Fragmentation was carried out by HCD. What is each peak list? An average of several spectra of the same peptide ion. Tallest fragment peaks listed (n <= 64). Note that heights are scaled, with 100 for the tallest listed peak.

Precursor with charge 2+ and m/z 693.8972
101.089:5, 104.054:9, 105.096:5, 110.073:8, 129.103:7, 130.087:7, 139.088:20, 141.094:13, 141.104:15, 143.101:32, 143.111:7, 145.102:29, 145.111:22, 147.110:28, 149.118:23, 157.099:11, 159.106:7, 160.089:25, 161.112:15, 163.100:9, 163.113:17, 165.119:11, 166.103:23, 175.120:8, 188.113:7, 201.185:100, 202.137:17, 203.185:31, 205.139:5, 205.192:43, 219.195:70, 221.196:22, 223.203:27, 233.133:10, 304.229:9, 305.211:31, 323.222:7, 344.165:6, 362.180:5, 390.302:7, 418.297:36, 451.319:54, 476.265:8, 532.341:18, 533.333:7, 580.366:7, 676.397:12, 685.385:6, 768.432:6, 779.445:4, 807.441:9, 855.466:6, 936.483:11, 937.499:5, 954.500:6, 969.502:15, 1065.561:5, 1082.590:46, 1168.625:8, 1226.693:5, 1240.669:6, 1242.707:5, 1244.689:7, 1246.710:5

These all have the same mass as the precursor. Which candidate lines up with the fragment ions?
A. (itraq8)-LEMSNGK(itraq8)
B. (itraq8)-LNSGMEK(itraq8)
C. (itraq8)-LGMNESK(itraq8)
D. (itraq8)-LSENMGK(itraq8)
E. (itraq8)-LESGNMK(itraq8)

B, (itraq8)-LNSGMEK(itraq8). Matched b and y ions: 4 for A, 10 for B, 4 for C, 4 for D and 4 for E.

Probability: 99%
Peaks accounted for: y1 = 451.32; y2 = 580.37; y4 = 768.43; y5 = 855.47; y6 = 969.50; b1 = 418.30; b2 = 532.34; b4 = 676.40; b5 = 807.44; b6 = 936.48; a1 = 390.30; a5 = 779.45; precursor-NH3 2+ = 685.39; imm M = 104.05; whole tag = 305.21; b6 13C = 937.50